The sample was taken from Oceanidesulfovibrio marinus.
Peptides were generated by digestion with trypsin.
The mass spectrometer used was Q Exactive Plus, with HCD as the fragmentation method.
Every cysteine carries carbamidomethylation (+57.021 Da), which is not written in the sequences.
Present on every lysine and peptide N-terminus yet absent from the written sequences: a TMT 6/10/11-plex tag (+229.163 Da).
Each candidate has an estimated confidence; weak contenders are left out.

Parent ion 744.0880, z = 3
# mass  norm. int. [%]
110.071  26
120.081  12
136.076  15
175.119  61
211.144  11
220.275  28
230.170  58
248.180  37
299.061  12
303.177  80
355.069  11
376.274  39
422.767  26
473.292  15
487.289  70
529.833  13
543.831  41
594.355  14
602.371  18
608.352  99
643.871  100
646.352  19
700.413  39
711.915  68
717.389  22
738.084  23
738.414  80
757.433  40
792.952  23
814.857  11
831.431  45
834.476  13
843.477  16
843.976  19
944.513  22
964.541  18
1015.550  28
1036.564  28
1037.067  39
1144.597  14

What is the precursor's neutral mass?
Subtract 1.00728 from the m/z and multiply the result by 3: 2229.242 Da.

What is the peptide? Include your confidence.
  KQEELEALNATLEQR - 99%

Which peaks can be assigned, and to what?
{"175.119": "y1+", "230.170": "whole tag", "303.177": "y2+", "422.767": "b3++", "487.289": "b4++", "543.831": "b5++", "608.352": "b6++", "643.871": "b7++", "646.352": "y5+", "700.413": "b8++", "717.389": "y6+", "738.084": "prec-H2O+++", "738.414": "prec-NH3+++", "757.433": "b9++", "792.952": "b10++", "831.431": "y7+", "834.476": "b11-H2O++", "843.477": "b11++", "843.976": "b11++ isotope", "944.513": "y8+", "964.541": "b13++", "1015.550": "y9+", "1144.597": "y10+"}

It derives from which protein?
Uncharacterized protein (DQK91_01845, A0A6P1ZQ47), residues 153 to 167; number of other genes with the same peptide: 1.

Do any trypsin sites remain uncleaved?
Missed sites: 1, after K1.

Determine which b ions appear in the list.
b3, b4, b5, b6, b7, b8, b9, b10, b11 and b13.

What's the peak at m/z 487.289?
Ion: b4++. m/z: 487.289. Corresponds to the first 4 residues (KQEE), charge 2+.